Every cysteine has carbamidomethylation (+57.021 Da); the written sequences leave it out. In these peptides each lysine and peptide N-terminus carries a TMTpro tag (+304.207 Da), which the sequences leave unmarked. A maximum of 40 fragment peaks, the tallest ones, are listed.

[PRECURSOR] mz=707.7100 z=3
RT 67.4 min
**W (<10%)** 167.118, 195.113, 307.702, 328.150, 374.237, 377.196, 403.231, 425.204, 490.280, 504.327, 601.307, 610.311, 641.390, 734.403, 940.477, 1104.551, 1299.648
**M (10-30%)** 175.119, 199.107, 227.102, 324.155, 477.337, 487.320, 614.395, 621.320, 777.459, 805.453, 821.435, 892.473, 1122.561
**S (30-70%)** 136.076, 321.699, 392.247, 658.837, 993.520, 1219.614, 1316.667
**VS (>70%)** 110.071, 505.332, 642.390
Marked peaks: 175.12 y1, 377.20 y3, 490.28 y4, 621.32 y5, 734.40 y6, 821.44 y7, 892.47 y8, 993.52 y9, 1122.56 y10, 1219.61 y11, 610.31 y11 2+, 1316.67 y12, 658.84 y12 2+, 392.25 b1, 505.33 b2, 642.39 b3, 321.70 b3 2+, 805.45 b4, 403.23 b4 2+, 1104.55 y10-H2O, 601.31 y11-H2O 2+, 1299.65 y12-NH3, 487.32 b2-H2O, 477.34 a2, 614.40 a3, 777.46 a4, 167.12 int PP-CO, 195.11 int PP, 199.11 int PE-CO, 227.10 int PE, 324.16 int PPE, 328.15 int PET, 425.20 int PPET, 110.07 imm(H), 136.08 imm(Y)
Proposed sequence: SIHYPPETASIMLMAR
Probability: 99%
Theoretical neutral mass: 2120.1083 Da; Precursor mass error: -0.1 ppm; Bond coverage: 14 of 15; From protein: Protein-lysine N-trimethyltransferase SMYD5 (SMYD5, Q6GMV2); Position in protein: 157-172; Organism: Homo sapiens; Precursor neutral mass: 2120.108 Da

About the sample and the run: Source organism: Homo sapiens. Conditions of this sample: material: cells. Digestion: trypsin. Fragmentation technique: HCD.